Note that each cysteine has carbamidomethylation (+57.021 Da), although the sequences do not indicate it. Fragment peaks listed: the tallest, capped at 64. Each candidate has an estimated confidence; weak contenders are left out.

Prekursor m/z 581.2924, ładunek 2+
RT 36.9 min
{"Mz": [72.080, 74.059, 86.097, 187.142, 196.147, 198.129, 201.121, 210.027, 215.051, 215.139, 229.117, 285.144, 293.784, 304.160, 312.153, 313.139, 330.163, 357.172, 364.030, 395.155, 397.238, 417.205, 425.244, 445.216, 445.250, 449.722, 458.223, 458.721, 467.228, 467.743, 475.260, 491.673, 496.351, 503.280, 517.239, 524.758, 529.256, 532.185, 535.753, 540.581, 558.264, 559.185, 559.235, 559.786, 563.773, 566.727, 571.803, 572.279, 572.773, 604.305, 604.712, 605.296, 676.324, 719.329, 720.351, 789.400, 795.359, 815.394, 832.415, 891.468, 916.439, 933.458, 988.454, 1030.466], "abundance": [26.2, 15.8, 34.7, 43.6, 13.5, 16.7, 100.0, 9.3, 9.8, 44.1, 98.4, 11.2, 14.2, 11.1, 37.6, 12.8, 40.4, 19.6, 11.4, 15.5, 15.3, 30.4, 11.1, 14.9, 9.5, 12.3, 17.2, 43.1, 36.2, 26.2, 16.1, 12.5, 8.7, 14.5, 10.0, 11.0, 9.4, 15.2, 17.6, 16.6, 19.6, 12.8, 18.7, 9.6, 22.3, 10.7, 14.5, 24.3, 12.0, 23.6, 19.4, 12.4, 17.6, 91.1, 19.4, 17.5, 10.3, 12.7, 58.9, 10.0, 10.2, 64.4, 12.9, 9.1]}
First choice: DLTLDEK(carb)ER
Certainty: very likely
Calculated monoisotopic mass: 1160.5673 Da; Mass error: +2.5 ppm; Bonds covered: 6 of 8; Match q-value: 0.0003; Protein match: Glutamate dehydrogenase (gdhA1, I3R6K7); Residues: 138-146; Species: Haloferax mediterranei; Neutral mass: 1160.570 Da
Labelled peaks:
201.121 → a2
229.117 → b2
719.329 → y5
933.458 → y7
832.415 → y6
215.139 → int. LT
187.142 → int. LT-CO
458.721 → y7-NH3^2
330.163 → b3
312.153 → b3-H2O
467.228 → y7^2
86.097 → imm. L/I
572.279 → prec-H2O^2
604.305 → y4
458.223 → y7-H2O^2
475.260 → y3
74.059 → imm. T
572.773 → prec-NH3^2
304.160 → y2
916.439 → y7-NH3
529.256 → int. LDEK(carb)

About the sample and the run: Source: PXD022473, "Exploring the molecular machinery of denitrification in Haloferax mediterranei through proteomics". organism=Haloferax mediterranei ATCC 33500. Conditions of this sample: strain: R-4 (ATCC 33500); material: membrane fraction (detergent micelles); genotype: wild type; treatment: anaerobic with 50 mM nitrate (denitrifying); time: 6 days anaerobic incubation; medium: 20% salt water with 0.5% yeast extract; extract: Triton X-100 solubilised membrane proteins; method: reversed-phase peptide LC, positive ESI QTOF, Auto MS/MS. The proteins were cleaved with trypsin. Peptide fragmentation: CID.